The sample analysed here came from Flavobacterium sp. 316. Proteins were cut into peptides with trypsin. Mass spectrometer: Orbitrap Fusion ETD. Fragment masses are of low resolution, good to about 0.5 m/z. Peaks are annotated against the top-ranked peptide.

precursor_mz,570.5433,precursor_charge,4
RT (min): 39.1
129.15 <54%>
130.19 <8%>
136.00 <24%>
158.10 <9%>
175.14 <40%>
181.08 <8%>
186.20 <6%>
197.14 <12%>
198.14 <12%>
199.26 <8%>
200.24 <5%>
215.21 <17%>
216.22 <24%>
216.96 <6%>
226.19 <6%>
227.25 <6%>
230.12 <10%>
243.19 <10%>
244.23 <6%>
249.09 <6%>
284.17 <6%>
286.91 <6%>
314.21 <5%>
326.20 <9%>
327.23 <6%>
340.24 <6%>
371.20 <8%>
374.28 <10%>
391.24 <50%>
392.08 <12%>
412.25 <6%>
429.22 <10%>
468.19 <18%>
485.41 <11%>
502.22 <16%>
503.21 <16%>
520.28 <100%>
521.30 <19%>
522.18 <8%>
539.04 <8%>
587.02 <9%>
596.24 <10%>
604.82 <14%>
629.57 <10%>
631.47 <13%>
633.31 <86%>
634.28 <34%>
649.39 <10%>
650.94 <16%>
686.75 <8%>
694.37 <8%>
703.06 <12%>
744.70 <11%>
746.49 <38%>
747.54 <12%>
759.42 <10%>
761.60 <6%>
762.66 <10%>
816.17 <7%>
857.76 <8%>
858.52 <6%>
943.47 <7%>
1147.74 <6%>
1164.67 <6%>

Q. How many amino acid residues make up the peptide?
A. 19 residues in total.

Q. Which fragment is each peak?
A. y1 175.14, y3 391.24, y4 520.28, y5 633.31, y6 746.49, y13++ 759.42, y14++ 816.17, b2 243.19, b3 371.20, b3++ 186.20, b5 649.39, b10++ 596.24, y1-NH3 158.10, y4-H2O 502.22, y8-H2O 943.47, b4-H2O 468.19, b10-H2O++ 587.02, b11-H2O++ 650.94, b12-H2O++ 694.37, a2 215.21, imm. Y 136.00, y3 iso1 392.08, y4 iso1 521.30, y5 iso1 634.28, y6 iso1 747.54

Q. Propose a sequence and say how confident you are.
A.
#1 EIKDYIKDNAQSQLLESER	confident

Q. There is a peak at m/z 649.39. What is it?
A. Assignment for m/z 649.39: b5, i.e. the first 5 residues (EIKDY), charge 1+.

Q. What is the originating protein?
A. Protein GldO (NU08_1357, A0A444W214, Flavobacterium anhuiense), residues 297 to 315 (shared; other genes: 1).

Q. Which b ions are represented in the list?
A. b2, b3, b5 and b10.